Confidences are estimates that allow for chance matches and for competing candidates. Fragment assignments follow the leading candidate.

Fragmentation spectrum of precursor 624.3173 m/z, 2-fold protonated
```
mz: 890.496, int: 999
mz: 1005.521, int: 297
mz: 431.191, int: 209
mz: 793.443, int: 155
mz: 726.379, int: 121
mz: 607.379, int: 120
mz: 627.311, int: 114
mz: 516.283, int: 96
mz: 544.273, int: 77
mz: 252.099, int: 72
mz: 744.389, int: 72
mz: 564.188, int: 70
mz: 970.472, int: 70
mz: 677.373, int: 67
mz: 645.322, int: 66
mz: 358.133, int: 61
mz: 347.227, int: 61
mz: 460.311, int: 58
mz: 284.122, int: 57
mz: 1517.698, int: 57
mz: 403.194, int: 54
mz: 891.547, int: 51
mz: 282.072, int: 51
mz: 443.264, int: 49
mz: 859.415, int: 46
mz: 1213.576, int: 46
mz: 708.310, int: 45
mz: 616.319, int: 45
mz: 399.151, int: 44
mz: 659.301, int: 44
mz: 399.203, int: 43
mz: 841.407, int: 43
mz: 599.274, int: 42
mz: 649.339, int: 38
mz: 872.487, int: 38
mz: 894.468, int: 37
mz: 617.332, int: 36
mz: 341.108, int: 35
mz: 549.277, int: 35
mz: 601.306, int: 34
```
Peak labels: 347.23 = y3, 460.31 = y4, 607.38 = y5, 793.44 = y7, 890.50 = y8, 1005.52 = y9, 358.13 = b3, 872.49 = y8-18, 341.11 = b3-17, 284.12 = int. PGE, 399.15 = int. DPGE, 431.19 = int. PGEF, 544.27 = int. PGEFI, 645.32 = int. PGEFIT
Match: NQDPGEFITVK
Assignment confidence: high
Modifications: none; Monoisotopic mass: 1246.6194 Da; Bonds covered: 6 of 10; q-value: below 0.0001; From protein: Uncharacterized protein LOC122135912 isoform X1 (LOC122135912, A0A9Q9VYF0); Precursor neutral mass: 1246.620 Da; Residues whose order the peaks leave open: N1-Q2, G5-E6, T9-K11

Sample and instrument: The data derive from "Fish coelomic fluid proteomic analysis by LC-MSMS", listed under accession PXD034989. Protein digestion was performed with trypsin. Note that the instrument was timsTOF Pro.